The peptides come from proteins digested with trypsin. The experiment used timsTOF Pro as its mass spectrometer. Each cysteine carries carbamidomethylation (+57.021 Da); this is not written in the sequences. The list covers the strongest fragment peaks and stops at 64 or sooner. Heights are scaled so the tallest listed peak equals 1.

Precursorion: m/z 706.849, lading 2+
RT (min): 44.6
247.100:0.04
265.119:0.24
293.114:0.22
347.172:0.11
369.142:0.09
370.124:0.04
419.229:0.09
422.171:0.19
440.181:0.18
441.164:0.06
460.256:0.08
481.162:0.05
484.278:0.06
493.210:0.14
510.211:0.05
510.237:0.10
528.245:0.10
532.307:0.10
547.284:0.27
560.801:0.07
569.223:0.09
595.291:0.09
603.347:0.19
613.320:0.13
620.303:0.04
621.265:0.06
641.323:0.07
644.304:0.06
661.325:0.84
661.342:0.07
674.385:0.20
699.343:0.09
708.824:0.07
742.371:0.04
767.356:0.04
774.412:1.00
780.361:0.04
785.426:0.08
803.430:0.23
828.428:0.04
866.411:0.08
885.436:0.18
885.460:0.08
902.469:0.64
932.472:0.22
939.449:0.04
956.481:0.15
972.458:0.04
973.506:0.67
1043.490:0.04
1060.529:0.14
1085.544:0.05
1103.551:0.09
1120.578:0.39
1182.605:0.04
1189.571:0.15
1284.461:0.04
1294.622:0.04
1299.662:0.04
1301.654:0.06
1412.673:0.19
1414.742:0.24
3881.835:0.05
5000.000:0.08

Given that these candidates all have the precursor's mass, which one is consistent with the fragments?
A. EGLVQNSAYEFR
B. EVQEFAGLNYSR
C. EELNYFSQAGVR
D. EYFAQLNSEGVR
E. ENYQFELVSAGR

The answer is D. Matched b and y ion counts: 1 for A, 0 for B, 0 for C, 10 for D and 0 for E.

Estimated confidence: 0.99
Identified fragments: a2 265.119, b2 293.114, internal FAQ 347.172, b3-H2O 422.171, b3 440.181, y4 460.256, b4-H2O 493.210, internal YFAQ 510.237, y5 547.284, b5-H2O 621.265, y6-NH3 644.304, y6 661.325, y7 774.412, b7 866.411, y8-NH3 885.436, y8 902.469, y9-NH3 956.481, y9 973.506, y10-NH3 1103.551, y10 1120.578